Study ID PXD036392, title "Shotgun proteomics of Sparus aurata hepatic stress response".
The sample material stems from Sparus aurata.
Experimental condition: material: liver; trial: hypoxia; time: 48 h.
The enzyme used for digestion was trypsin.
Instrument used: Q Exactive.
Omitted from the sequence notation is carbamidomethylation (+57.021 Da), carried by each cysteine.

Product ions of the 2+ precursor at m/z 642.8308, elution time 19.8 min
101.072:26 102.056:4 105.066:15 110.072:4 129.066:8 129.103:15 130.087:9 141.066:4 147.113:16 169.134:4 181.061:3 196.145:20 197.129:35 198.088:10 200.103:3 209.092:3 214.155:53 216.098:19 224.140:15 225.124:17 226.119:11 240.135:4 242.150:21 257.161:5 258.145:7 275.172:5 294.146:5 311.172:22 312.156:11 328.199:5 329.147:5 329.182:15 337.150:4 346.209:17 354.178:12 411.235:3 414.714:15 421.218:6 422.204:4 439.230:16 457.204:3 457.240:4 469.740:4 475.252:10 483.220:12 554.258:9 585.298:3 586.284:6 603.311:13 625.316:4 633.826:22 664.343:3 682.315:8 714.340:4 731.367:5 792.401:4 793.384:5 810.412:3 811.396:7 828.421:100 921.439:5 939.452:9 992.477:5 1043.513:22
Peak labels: 101.072 (a1) | 102.056 (imm(E)) | 129.103 (y1-H2O) | 130.087 (y1-NH3) | 147.113 (y1) | 198.088 (internal SQ-H2O) | 200.103 (internal AQ) | 214.155 (a2) | 216.098 (internal SQ) | 224.140 (b2-H2O) | 225.124 (b2-NH3) | 226.119 (internal QP) | 242.150 (b2) | 257.161 (y2-H2O) | 258.145 (y2-NH3) | 275.172 (y2) | 311.172 (b3-H2O) | 312.156 (b3-NH3) | 328.199 (y3-H2O) | 329.147 (internal QEA) | 329.182 (b3) | 346.209 (y3) | 354.178 (internal QPQ) | 414.714 (y7++) | 439.230 (b4-H2O) | 457.204 (internal QQEA) | 457.240 (b4) | 469.740 (y8-H2O++) | 475.252 (y4) | 483.220 (internal PQQE) | 554.258 (internal PQQEA) | 585.298 (y5-H2O) | 586.284 (y5-NH3) | 603.311 (y5) | 633.826 (prec-H2O++) | 664.343 (b6-H2O) | 682.315 (internal PQQEAQ) | 714.340 (y6-NH3) | 731.367 (y6) | 792.401 (b7-H2O) | 793.384 (b7-NH3) | 810.412 (b7) | 811.396 (y7-NH3) | 828.421 (y7) | 921.439 (b8-H2O) | 939.452 (b8) | 992.477 (b9-H2O) | 1043.513 (y9)
What it could be:
  QLSQPQQEAQK, firm, 99%
Mods: none
Molecular formula: C53H89N17O20
Error: +0.1 ppm
Bonds covered: 9 of 10
Species: Sparus aurata
Precursor neutral mass: 1283.647 Da